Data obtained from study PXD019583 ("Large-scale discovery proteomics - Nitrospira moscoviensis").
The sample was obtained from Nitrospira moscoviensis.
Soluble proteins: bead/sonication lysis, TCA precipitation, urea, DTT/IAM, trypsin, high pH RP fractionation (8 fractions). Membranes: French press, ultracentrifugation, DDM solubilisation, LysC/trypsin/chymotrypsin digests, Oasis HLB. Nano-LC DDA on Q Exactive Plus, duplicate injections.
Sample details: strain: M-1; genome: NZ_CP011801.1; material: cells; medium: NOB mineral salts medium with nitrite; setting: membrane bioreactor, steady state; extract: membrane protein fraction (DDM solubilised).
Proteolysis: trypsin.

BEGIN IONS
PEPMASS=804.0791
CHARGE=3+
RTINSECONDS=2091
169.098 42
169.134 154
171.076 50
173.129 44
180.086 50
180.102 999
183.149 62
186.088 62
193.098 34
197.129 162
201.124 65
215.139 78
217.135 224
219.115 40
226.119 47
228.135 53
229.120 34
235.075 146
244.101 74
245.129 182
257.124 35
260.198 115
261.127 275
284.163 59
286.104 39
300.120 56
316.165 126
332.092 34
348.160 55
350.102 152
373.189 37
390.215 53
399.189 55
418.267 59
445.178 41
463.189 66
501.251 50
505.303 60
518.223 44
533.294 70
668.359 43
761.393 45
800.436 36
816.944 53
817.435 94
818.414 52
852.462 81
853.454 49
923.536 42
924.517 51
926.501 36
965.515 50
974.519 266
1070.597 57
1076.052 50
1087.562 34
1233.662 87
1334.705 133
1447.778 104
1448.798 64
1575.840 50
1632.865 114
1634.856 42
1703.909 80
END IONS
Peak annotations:
- y2, 260.198
- y4, 418.267
- y5, 505.303
- y6, 668.359
- y8, 923.536
- y9, 1070.597
- y10, 1233.662
- y11, 1334.705
- y12, 1447.778
- y13, 1575.840
- y14, 1632.865
- y14++, 816.944
- y15, 1703.909
- y15++, 852.462
- y17++, 974.519
- b2, 261.127
- b3, 348.160
- b4, 463.189
- y4-NH3++, 201.124
- y17-H2O++, 965.515
- b2-CH4SO, 197.129
- b3-CH4SO, 284.163
- b4-CH4SO, 399.189
- b4-H2O, 445.178
- AGQ internal, 257.124
- SDP internal, 300.120
- PFA internal, 316.165
- M(+15.99)SD-H2O internal, 332.092
- M(+15.99)SD internal, 350.102
- PFAG internal, 373.189
Possible sequences:
- IM(+15.99)SDPFAGQLTYFRVYSGTLK, probability 99%
Modifications: oxidation on M2; Molecular formula: C111H168N26O32S; Calculated monoisotopic mass: 2409.2039 Da; Precursor error: +4.8 ppm; Matched intensity: 45%; Backbone bonds with an ion: 15 of 20; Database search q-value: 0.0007